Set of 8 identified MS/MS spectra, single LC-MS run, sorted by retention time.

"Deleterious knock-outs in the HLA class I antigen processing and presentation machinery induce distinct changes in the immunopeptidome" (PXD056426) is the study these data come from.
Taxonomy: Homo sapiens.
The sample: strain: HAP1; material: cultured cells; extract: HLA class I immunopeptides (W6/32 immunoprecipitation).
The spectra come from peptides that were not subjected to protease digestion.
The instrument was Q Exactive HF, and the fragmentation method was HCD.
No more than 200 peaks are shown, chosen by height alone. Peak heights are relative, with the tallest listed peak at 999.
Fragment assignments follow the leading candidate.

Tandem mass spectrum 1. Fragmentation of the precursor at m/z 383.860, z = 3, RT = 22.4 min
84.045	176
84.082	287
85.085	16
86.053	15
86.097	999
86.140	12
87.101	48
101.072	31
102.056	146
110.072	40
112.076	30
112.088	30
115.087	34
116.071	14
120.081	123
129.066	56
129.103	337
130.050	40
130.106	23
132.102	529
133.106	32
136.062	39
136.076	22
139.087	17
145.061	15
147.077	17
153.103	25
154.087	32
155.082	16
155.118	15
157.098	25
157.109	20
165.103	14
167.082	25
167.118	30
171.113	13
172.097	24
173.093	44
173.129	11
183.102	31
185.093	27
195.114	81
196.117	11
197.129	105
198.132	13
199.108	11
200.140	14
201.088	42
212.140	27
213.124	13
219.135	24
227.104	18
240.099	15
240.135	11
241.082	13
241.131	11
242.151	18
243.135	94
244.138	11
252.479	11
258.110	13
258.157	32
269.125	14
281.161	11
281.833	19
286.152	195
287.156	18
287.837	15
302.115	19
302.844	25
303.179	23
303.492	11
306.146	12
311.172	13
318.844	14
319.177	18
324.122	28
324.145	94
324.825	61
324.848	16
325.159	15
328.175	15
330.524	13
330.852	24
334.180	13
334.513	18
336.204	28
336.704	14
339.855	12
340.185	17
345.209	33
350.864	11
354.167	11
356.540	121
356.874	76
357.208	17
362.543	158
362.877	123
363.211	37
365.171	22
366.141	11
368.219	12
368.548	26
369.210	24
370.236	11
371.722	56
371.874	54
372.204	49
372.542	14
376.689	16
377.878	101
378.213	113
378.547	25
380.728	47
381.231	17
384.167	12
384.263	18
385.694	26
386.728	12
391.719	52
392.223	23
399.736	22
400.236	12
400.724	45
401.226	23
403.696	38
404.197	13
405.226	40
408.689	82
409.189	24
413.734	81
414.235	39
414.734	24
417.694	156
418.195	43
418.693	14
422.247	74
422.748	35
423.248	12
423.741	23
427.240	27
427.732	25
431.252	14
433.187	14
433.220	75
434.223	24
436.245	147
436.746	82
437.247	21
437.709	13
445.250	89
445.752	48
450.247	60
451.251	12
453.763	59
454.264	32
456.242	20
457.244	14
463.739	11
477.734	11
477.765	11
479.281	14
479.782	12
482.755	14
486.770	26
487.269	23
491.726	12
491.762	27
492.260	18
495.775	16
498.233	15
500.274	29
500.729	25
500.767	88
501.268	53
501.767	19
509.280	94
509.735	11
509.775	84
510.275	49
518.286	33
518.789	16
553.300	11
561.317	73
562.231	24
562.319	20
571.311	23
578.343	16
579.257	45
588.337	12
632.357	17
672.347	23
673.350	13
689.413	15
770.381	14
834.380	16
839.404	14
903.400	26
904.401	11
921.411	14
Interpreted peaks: 132.102 y_1 +L | 219.135 y_2 +S | 588.337 y_6 | 286.152 b_2 +RE | 433.187 b_3 +M[+15.9949] | 562.231 b_4 +E | 834.380 b_7 +KGS | 417.694 b_7 2+ | 509.735 b_9 2+ +PS | 571.311 y_6-NH3 | 269.125 b_2-NH3 | 498.233 b_4-CH4SO | 365.171 b_6-H2O 2+ | 770.381 b_7-CH4SO | 408.689 b_7-H2O 2+ | 500.729 b_9-H2O 2+ | 258.157 a_2 | 84.045 immonium E-H2O | 84.082 immonium K-NH3 | 86.097 immonium L/I | 102.056 immonium E | 112.088 immonium R-NH3 | 85.085 immonium K-NH3 isotope | 87.101 immonium L/I isotope | 133.106 y_1 isotope | 287.156 b_2 isotope | 409.189 b_7-H2O 2+ isotope | 418.195 b_7 2+ isotope | 418.693 b_7 2+ 2nd isotope
Possible identities:
1) REM[+15.9949]EKGSPSL [strong, 95%]
Cleavages seen: 6 of 9 | Measured neutral mass: 1148.558 Da

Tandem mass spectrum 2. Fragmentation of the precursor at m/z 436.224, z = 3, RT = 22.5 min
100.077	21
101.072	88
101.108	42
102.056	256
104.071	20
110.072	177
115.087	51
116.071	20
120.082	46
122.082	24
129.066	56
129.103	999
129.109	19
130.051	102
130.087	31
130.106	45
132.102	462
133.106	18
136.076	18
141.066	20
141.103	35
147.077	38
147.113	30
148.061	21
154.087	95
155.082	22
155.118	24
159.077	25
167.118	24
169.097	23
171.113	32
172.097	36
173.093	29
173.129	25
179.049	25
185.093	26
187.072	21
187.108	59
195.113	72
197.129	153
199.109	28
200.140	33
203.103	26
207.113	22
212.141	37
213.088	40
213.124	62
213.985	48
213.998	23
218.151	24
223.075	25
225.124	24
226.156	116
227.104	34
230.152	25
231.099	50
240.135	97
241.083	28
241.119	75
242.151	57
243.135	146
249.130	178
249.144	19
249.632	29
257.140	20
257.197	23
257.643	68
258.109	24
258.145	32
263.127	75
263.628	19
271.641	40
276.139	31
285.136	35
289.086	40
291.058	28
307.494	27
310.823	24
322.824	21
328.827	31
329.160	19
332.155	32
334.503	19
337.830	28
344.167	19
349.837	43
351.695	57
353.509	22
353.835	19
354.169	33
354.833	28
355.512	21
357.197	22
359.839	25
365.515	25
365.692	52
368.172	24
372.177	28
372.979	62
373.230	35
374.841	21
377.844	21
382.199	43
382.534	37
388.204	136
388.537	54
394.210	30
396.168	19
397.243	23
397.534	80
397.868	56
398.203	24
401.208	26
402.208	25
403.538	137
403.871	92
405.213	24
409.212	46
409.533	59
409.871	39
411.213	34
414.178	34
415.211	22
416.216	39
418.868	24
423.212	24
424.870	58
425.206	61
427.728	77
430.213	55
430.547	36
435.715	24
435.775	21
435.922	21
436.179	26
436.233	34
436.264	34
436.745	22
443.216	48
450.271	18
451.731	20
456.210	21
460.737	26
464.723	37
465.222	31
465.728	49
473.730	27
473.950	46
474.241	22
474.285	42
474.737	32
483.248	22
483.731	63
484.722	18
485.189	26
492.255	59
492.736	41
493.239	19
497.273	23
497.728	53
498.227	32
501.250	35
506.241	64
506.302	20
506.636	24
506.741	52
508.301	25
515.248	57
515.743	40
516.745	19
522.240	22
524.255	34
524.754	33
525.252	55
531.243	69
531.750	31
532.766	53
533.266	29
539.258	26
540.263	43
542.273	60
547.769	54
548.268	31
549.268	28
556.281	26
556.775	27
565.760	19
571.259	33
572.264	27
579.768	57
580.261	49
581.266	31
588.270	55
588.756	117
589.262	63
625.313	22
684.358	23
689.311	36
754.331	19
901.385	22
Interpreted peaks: 132.102 y_1 +L | 451.731 y_7 2+ | 525.252 y_8 2+ +F | 405.213 b_3 +KEF | 542.273 b_4 +H | 271.641 b_4 2+ | 689.311 b_5 +M[+15.9949] | 409.212 b_6 2+ +K | 524.255 b_8 2+ +TE | 588.270 b_9 2+ +Q | 242.151 y_2-H2O | 243.135 y_2-NH3 | 372.177 y_3-NH3 | 443.216 y_7-NH3 2+ | 240.135 b_2-H2O | 241.119 b_2-NH3 | 263.127 b_4-NH3 2+ | 625.313 b_5-CH4SO | 515.248 b_8-H2O 2+ | 515.743 b_8-NH3 2+ | 579.768 b_9-NH3 2+ | 101.108 a_1 | 230.152 a_2 | 430.213 precursor-H2O 3+ | 396.168 int EFH-H2O | 414.178 int EFH | 101.072 immonium Q | 102.056 immonium E | 110.072 immonium H | 120.082 immonium F | 133.106 y_1 isotope | 263.628 b_4-NH3 2+ isotope | 430.547 precursor-H2O 3+ isotope | 524.754 b_8 2+ isotope
Possible identities:
1) KEFHM[+15.9949]KTEQL [very strong, 99%]
Cleavages seen: 7 of 9 | Measured neutral mass: 1305.650 Da

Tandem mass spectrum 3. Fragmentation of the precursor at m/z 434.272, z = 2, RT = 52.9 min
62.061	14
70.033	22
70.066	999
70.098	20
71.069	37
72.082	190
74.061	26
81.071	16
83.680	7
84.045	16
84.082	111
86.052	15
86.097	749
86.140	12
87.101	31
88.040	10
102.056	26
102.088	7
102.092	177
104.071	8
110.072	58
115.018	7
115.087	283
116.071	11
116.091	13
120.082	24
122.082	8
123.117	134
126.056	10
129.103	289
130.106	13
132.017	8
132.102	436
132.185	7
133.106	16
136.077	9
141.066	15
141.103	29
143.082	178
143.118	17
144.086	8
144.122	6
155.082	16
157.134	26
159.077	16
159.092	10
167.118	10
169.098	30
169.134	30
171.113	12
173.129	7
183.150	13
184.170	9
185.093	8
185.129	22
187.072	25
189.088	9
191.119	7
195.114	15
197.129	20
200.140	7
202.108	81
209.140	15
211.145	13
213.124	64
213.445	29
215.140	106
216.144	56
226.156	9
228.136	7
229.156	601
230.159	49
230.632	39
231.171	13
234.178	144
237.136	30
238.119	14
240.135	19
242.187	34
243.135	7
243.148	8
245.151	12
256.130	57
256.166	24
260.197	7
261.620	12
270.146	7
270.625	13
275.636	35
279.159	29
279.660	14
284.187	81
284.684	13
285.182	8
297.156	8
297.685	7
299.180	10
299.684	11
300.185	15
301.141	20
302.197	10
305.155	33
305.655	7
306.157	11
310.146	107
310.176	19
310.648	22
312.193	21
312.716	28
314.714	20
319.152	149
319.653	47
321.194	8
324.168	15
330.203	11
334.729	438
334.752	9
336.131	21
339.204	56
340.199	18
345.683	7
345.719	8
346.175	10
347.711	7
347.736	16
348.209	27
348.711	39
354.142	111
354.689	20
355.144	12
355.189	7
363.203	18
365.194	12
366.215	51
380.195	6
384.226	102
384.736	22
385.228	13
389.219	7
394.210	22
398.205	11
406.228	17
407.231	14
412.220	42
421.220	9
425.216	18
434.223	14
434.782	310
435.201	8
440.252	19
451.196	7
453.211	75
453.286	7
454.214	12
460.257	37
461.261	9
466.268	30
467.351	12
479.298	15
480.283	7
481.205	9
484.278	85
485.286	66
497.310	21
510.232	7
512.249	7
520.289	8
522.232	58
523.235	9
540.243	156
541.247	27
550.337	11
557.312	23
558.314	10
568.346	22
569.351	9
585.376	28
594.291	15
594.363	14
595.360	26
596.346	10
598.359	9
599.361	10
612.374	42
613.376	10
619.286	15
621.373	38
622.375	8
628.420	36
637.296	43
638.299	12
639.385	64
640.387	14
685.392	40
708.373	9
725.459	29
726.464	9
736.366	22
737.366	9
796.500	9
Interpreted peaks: 132.102 y_1 +L | 229.156 y_2 +P | 330.203 y_3 +T | 484.278 y_5 +PG | 612.374 y_6 +K | 725.459 y_7 +I | 796.500 y_8 +A | 143.082 b_2 +AA | 256.166 b_3 +I | 639.385 b_7 | 211.145 y_2-H2O | 312.193 y_3-H2O | 466.268 y_5-H2O | 594.363 y_6-H2O | 297.685 y_6-H2O 2+ | 621.373 b_7-H2O | 115.087 a_2 | 141.066 int GT-H2O | 155.082 int PG | 157.134 int AI-CO | 159.077 int GT | 185.129 int AI | 226.156 int KP | 238.119 int PGT-H2O | 242.187 int IK | 256.130 int PGT | 384.226 int KPGT | 70.066 immonium P | 74.061 immonium T | 84.082 immonium K-NH3 | 86.097 immonium L/I | 71.069 immonium P isotope | 87.101 immonium L/I isotope | 116.091 a_2 isotope | 133.106 y_1 isotope | 144.086 b_2 isotope | 230.159 y_2 isotope | 385.228 int KPGT isotope | 613.376 y_6 isotope | 622.375 b_7-H2O isotope | 640.387 b_7 isotope | 726.464 y_7 isotope
Possible identities:
1) AAIKPGTPL [very strong, 98%]
Cleavages seen: 7 of 8 | Measured neutral mass: 866.529 Da

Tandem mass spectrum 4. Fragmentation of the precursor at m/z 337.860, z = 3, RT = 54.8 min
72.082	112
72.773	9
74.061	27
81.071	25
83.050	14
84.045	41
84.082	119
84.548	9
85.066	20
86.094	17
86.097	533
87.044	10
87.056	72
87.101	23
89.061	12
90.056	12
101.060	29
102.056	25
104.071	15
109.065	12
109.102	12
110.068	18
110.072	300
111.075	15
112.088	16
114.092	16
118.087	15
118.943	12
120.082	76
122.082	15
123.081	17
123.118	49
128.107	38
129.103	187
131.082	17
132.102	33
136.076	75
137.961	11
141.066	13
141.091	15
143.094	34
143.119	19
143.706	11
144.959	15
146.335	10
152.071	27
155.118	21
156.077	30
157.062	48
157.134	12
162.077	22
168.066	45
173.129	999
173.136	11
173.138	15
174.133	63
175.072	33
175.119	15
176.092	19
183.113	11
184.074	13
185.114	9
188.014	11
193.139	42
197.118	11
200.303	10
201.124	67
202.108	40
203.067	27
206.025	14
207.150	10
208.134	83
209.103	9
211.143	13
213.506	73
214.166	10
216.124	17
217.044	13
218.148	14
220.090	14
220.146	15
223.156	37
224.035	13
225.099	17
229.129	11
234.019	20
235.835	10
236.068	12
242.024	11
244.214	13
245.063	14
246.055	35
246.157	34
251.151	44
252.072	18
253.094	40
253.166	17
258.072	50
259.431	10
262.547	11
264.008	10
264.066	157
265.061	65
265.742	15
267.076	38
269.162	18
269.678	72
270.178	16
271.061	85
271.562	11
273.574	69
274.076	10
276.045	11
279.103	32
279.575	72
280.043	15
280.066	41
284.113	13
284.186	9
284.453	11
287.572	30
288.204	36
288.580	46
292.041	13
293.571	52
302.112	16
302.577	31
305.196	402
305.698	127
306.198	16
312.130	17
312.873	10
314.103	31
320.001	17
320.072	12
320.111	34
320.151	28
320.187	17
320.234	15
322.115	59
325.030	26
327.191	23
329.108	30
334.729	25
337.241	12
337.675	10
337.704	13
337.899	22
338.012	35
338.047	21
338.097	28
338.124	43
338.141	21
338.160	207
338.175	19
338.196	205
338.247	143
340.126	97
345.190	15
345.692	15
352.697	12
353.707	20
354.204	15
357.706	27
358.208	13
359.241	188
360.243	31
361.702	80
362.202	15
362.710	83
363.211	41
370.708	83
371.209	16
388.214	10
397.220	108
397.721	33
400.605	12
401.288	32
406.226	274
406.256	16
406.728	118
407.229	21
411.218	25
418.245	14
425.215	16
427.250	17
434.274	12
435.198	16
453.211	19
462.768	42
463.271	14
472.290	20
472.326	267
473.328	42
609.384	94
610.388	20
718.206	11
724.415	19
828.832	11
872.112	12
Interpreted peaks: 90.056 y_1 +A | 246.157 y_2 +R | 359.241 y_3 +L | 472.326 y_4 +L | 609.384 y_5 +H | 305.196 y_5 2+ | 724.415 y_6 +D | 362.710 y_6 2+ | 406.226 y_7 2+ +S | 462.768 y_8 2+ +L | 201.124 b_2 +SL | 229.129 y_2-NH3 | 353.707 y_6-H2O 2+ | 397.220 y_7-H2O 2+ | 183.113 b_2-H2O | 173.129 a_2 | 175.072 int SD-CO | 203.067 int SD | 223.156 int HL-CO | 225.099 int DH-CO | 251.151 int HL | 253.094 int DH | 322.115 int SDH-H2O | 340.126 int SDH | 453.211 int LSDH | 86.097 immonium L/I | 110.072 immonium H | 112.088 immonium R-NH3 | 87.101 immonium L/I isotope | 111.075 immonium H isotope | 174.133 a_2 isotope | 305.698 y_5 2+ isotope | 306.198 y_5 2+ 2nd isotope | 360.243 y_3 isotope | 363.211 y_6 2+ isotope | 397.721 y_7-H2O 2+ isotope | 406.728 y_7 2+ isotope | 407.229 y_7 2+ 2nd isotope | 463.271 y_8 2+ isotope | 473.328 y_4 isotope | 610.388 y_5 isotope
Possible identities:
1) SLSDHLLRA [very strong, 99%]
Cleavages seen: 8 of 8 | Measured neutral mass: 1010.558 Da

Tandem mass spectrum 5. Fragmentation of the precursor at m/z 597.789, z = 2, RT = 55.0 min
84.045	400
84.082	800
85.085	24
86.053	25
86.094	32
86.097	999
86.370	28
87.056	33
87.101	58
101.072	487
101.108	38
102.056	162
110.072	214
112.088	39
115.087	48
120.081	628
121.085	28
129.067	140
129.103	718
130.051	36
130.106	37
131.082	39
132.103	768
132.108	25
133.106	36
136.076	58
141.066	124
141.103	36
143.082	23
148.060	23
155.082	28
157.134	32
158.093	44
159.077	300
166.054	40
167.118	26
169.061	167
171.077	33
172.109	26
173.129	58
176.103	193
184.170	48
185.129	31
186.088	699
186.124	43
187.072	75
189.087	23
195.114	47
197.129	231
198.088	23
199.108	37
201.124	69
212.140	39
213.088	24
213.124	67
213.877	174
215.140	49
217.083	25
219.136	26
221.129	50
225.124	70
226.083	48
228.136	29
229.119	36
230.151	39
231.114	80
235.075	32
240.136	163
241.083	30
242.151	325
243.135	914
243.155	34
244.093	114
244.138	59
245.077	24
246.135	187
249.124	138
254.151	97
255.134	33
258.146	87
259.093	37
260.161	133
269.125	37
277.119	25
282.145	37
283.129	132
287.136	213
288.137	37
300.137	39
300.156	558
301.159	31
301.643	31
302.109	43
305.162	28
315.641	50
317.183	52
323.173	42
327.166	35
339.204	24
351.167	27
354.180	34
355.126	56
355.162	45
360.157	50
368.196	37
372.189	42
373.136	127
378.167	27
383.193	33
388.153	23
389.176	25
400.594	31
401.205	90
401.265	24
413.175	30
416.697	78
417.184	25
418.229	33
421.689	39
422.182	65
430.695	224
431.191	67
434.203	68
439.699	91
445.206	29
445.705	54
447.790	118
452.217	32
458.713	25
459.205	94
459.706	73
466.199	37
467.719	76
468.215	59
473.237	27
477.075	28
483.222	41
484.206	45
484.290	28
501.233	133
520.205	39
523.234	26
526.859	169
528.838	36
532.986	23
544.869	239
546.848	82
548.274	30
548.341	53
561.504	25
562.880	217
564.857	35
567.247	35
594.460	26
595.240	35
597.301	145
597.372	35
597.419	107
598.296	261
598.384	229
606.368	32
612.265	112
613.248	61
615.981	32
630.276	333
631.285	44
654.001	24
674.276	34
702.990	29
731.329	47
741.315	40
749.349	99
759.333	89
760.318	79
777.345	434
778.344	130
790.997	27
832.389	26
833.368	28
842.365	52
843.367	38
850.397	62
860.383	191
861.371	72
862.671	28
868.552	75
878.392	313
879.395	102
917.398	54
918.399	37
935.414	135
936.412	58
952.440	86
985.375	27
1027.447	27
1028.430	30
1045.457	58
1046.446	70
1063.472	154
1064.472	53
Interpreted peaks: 132.103 y_1 +L | 260.161 y_2 +Q | 317.183 y_3 +G | 418.229 y_4 +T | 258.146 b_2 +KE | 372.189 b_3 +N | 501.233 b_4 +E | 630.276 b_5 +E | 315.641 b_5 2+ | 777.345 b_6 +F | 389.176 b_6 2+ | 878.392 b_7 +T | 439.699 b_7 2+ | 935.414 b_8 +G | 1063.472 b_9 +Q | 242.151 y_2-H2O | 243.135 y_2-NH3 | 300.156 y_3-NH3 | 401.205 y_4-NH3 | 548.274 y_5-NH3 | 240.136 b_2-H2O | 354.180 b_3-H2O | 355.162 b_3-NH3 | 483.222 b_4-H2O | 484.206 b_4-NH3 | 612.265 b_5-H2O | 613.248 b_5-NH3 | 759.333 b_6-H2O | 760.318 b_6-NH3 | 860.383 b_7-H2O | 861.371 b_7-NH3 | 430.695 b_7-H2O 2+ | 431.191 b_7-NH3 2+ | 917.398 b_8-H2O | 459.205 b_8-H2O 2+ | 1045.457 b_9-H2O | 1046.446 b_9-NH3 | 523.234 b_9-H2O 2+ | 101.108 a_1 | 230.151 a_2 | 473.237 a_4 | 749.349 a_6 | 850.397 a_7 | 131.082 int TG-CO | 141.066 int TG-H2O | 158.093 int GQ-CO | 159.077 int TG | 186.088 int GQ | 221.129 int FT-CO | 226.083 int EN-H2O | 231.114 int FT-H2O | 241.083 int EE-H2O | 244.093 int EN | 249.124 int FT | 259.093 int EE | 269.125 int TGQ-H2O | 277.119 int EF | 287.136 int TGQ | 355.126 int ENE-H2O | 360.157 int EFT-H2O | 373.136 int ENE | 378.167 int EFT | 434.203 int FTGQ | 520.205 int NEEF | 84.045 immonium E-H2O | 84.082 immonium K-NH3 | 86.097 immonium L/I | 87.056 immonium N | 101.072 immonium Q | 102.056 immonium E | 120.081 immonium F | 85.085 immonium K-NH3 isotope | 87.101 immonium L/I isotope | 121.085 immonium F isotope | 133.106 y_1 isotope | 243.155 y_2-H2O isotope | 244.138 y_2-NH3 isotope | 288.137 int TGQ isotope | 301.159 y_3-NH3 isotope | 459.706 b_8-H2O 2+ isotope | 631.285 b_5 isotope | 778.344 b_6 isotope | 879.395 b_7 isotope | 918.399 b_8-H2O isotope | 936.412 b_8 isotope | 1064.472 b_9 isotope
Possible identities:
1) KENEEFTGQL [very strong, 99%]
Cleavages seen: 8 of 9 | Measured neutral mass: 1193.563 Da

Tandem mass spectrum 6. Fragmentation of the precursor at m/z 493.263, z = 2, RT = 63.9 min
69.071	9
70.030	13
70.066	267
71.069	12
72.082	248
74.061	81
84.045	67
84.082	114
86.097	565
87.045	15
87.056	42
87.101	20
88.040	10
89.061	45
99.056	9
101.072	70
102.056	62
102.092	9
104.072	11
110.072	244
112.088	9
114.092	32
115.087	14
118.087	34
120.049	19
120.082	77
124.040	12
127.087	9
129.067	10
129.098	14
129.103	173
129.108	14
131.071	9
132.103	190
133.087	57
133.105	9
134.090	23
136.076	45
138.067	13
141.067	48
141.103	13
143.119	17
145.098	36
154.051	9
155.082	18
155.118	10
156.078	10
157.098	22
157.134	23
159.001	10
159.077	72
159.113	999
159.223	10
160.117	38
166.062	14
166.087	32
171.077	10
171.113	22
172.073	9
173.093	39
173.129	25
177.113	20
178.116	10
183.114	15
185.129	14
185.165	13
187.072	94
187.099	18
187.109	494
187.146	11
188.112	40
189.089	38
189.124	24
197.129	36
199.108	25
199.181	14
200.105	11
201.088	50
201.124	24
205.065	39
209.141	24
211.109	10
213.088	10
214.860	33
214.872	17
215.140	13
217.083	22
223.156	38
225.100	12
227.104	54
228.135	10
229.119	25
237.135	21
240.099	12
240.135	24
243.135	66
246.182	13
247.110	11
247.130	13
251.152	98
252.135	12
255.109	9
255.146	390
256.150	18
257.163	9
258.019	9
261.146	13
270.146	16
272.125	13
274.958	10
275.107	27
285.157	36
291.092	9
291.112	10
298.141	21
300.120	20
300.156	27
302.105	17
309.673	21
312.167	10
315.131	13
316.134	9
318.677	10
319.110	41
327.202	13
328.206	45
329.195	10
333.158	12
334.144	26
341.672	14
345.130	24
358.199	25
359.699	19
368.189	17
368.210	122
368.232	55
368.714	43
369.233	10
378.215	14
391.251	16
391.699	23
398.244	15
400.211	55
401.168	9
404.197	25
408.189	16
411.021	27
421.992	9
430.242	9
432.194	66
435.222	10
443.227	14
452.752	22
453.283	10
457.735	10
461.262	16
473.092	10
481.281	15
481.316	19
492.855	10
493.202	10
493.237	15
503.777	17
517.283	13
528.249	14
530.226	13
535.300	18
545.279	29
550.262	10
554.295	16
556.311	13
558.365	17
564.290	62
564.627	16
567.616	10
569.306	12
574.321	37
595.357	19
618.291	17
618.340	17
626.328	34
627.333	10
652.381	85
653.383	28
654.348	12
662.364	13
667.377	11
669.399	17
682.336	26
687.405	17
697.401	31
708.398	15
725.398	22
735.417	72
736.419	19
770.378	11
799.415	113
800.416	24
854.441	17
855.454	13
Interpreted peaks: 118.087 y_1 +V | 255.146 y_2 +H | 368.232 y_3 +I | 481.316 y_4 +I | 595.357 y_5 +N | 652.381 y_6 +G | 799.415 y_7 +M[+15.9949] | 400.211 y_7 2+ | 187.109 b_2 +SV | 334.144 b_3 +M[+15.9949] | 618.291 b_6 +GNI | 237.135 y_2-H2O | 735.417 y_7-CH4SO | 368.210 y_7-CH4SO 2+ | 391.699 y_7-NH3 2+ | 270.146 b_3-CH4SO | 554.295 b_6-CH4SO | 667.377 b_7-CH4SO | 159.113 a_2 | 461.262 precursor-CH4SO 2+ | 172.073 int GN | 205.065 int M[+15.9949]G | 223.156 int IH-CO | 228.135 int NI | 247.110 int VM[+15.9949] | 251.152 int IH | 285.157 int GNI | 319.110 int M[+15.9949]GN | 398.244 int GNII | 432.194 int M[+15.9949]GNI | 72.082 immonium V | 86.097 immonium L/I | 87.056 immonium N | 110.072 immonium H | 87.101 immonium L/I isotope | 160.117 a_2 isotope | 188.112 b_2 isotope | 256.150 y_2 isotope | 368.714 y_7-CH4SO 2+ isotope | 369.233 y_3 isotope | 653.383 y_6 isotope | 736.419 y_7-CH4SO isotope | 800.416 y_7 isotope
Possible identities:
1) SVM[+15.9949]GNIIHV [very strong, 99%]
Cleavages seen: 7 of 8 | Measured neutral mass: 984.511 Da

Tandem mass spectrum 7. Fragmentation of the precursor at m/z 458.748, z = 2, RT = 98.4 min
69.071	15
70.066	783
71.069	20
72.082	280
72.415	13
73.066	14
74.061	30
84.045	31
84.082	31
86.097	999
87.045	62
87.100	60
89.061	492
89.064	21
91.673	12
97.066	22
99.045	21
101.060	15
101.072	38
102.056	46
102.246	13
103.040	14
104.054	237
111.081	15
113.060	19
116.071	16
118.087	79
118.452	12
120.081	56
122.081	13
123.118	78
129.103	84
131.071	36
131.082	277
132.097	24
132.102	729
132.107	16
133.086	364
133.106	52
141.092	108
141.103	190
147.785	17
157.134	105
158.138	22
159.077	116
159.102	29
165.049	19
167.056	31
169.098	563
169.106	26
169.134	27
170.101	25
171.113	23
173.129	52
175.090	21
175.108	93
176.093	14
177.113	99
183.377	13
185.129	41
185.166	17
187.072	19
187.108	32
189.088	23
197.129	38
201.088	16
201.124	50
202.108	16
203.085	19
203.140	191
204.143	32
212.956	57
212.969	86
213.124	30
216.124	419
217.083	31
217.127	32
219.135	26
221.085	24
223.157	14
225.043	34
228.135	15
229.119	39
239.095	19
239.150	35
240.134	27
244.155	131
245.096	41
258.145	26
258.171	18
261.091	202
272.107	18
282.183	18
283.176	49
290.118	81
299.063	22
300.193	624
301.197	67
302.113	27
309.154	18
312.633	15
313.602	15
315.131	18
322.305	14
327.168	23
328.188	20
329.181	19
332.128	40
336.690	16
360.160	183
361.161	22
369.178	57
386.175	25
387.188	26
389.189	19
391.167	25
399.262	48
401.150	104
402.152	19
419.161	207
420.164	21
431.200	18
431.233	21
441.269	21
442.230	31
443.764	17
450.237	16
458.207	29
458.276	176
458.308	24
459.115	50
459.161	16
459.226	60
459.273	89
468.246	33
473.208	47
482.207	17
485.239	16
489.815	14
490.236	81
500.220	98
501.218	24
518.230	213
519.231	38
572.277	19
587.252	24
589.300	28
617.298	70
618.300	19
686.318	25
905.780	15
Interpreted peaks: 132.102 y_1 +L | 203.140 y_2 +A | 300.193 y_3 +P | 399.262 y_4 +V | 159.077 b_2 +SA | 290.118 b_3 +M | 419.161 b_4 +E | 518.230 b_5 +V | 617.298 b_6 +V | 185.129 y_2-H2O | 282.183 y_3-H2O | 272.107 b_3-H2O | 401.150 b_4-H2O | 500.220 b_5-H2O | 131.082 a_2 | 391.167 a_4 | 490.236 a_5 | 589.300 a_6 | 450.237 precursor-NH3 2+ | 141.103 int PA-CO | 169.098 int PA | 169.134 int VP-CO | 175.090 int AM-CO | 197.129 int VP | 201.124 int EV-CO | 203.085 int AM | 229.119 int EV | 261.091 int ME | 328.188 int EVV | 332.128 int AME | 360.160 int MEV | 431.200 int AMEV | 459.226 int MEVV | 70.066 immonium P | 72.082 immonium V | 84.045 immonium E-H2O | 86.097 immonium L/I | 102.056 immonium E | 104.054 immonium M | 71.069 immonium P isotope | 87.100 immonium L/I isotope | 133.106 y_1 isotope | 170.101 int PA isotope | 204.143 y_2 isotope | 301.197 y_3 isotope | 361.161 int MEV isotope | 402.152 b_4-H2O isotope | 420.164 b_4 isotope | 519.231 b_5 isotope | 618.300 b_6 isotope
Possible identities:
1) SAMEVVPAL [very strong, 99%]
Cleavages seen: 7 of 8 | Measured neutral mass: 915.481 Da

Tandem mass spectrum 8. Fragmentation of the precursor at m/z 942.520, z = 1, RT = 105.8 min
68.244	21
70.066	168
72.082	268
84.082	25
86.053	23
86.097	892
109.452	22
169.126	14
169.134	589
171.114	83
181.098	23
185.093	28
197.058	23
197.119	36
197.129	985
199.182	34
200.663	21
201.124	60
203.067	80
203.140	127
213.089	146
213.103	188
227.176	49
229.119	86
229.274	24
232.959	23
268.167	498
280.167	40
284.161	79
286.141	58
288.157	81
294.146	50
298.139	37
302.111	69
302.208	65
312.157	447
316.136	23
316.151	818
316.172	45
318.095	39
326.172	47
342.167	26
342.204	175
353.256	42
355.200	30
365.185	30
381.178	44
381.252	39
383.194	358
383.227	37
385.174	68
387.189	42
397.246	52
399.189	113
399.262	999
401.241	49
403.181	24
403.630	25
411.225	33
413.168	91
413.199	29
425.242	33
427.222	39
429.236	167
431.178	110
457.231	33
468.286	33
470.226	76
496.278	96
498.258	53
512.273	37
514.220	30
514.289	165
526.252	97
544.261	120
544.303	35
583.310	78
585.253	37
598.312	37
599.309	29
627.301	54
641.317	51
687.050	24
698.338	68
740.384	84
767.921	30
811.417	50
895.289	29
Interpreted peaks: 203.140 y_2 +AL | 302.208 y_3 +V | 399.262 y_4 +P | 514.289 y_5 +D | 203.067 b_2 +SD | 316.151 b_3 +I | 429.236 b_4 +I | 544.261 b_5 +D | 641.317 b_6 +P | 740.384 b_7 +V | 811.417 b_8 +A | 381.252 y_4-H2O | 496.278 y_5-H2O | 411.225 b_4-H2O | 526.252 b_5-H2O | 288.157 a_3 | 401.241 a_4 | 169.134 int PV-CO | 171.114 int VA | 185.093 int DP-CO | 197.129 int PV | 199.182 int II-CO | 201.124 int DI-CO | 213.089 int DP | 227.176 int II | 229.119 int DI | 268.167 int PVA | 312.157 int DPV | 326.172 int IDP | 342.204 int DII | 383.194 int DPVA | 425.242 int IDPV | 457.231 int DIID | 70.066 immonium P | 72.082 immonium V | 86.097 immonium L/I
Possible identities:
1) SDIIDPVAL [very strong, 99%]
Cleavages seen: 7 of 8 | Measured neutral mass: 941.513 Da